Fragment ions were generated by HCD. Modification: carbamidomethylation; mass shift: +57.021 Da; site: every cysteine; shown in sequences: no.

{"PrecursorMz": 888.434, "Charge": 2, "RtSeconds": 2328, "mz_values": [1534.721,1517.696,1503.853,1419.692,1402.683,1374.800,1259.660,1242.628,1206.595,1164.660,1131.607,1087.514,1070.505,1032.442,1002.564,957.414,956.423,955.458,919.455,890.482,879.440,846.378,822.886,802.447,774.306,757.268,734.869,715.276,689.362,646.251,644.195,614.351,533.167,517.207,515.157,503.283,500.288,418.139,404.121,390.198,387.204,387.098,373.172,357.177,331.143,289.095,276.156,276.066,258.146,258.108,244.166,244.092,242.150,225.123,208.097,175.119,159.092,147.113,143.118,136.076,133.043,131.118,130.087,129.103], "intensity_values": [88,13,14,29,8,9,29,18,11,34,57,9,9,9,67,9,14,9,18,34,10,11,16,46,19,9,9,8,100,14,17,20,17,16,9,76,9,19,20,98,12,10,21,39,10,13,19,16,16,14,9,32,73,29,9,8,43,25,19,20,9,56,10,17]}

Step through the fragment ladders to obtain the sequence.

Converting the precursor at m/z 888.434 (2+) to neutral mass gives 1774.853 Da.

With water plus a proton (19.018) as the starting point, the y ladder from the C-terminus reads:
y1 147.113: +128.095 = K
y2 276.156: +129.043 = E
y3 390.198: +114.042 = N
y4 503.283: +113.085 = L/I
y5 689.362: +186.079 = W
y6 802.447: +113.085 = L/I
y8 1002.564: +200.117 = possibly L/I + S, or T + V (order not shown)
y9 1131.607: +129.043 = E
y10 1259.660: +128.053 = Q
y11 1419.692: +160.032 = C(+57.02)
y12 1534.721: +115.029 = D
Delta (MH+ - last y): 241.14 = possibly L/I + Q (order not shown)

b ladder (N-terminus first), start = proton (1.007):
b2 242.150: +241.143 = possibly L/I + Q (order not shown)
b3 357.177: +115.027 = D
b4 517.207: +160.030 = C(+57.02)
b6 774.306: +257.099 = possibly A + W, or C(+57.02) + P, or E + Q (order not shown)
b(n) 1087.514: +313.208 = residues left unassigned

That gives <gap 241.143>DCQE<gap 200.117>LWLNEK; these steps do not settle the rest. Any L could be I.

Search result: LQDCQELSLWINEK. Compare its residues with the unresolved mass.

The gap of 241.143 is LQ, calculated 241.143.
The gap of 200.117 is LS, calculated 200.116.
The whole peptide comes to 1774.856 Da, against 1774.853 measured.

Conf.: secure, 99%
Assignments: 129.103 y1-H2O; 130.087 y1-NH3; 133.043 imm(C(cam)); 147.113 y1; 159.092 imm(W); 225.123 b2-NH3; 242.150 b2; 244.092 int. QD; 258.108 int. QE; 258.146 y2-H2O; 276.066 int. DC; 276.156 y2; 289.095 int. CQ; 357.177 b3; 373.172 y3-NH3; 387.204 int. SLW; 390.198 y3; 404.121 int. QDC; 418.139 int. CQE; 500.288 int. LSLW; 503.283 y4; 517.207 b4; 533.167 int. DCQE; 689.362 y5; 774.306 b6; 802.447 y6; 822.886 y13-H2O 2+; 956.423 b8-H2O; 1002.564 y8; 1087.514 b9; 1131.607 y9; 1242.628 y10-NH3; 1259.660 y10; 1419.692 y11; 1517.696 y12-NH3; 1534.721 y12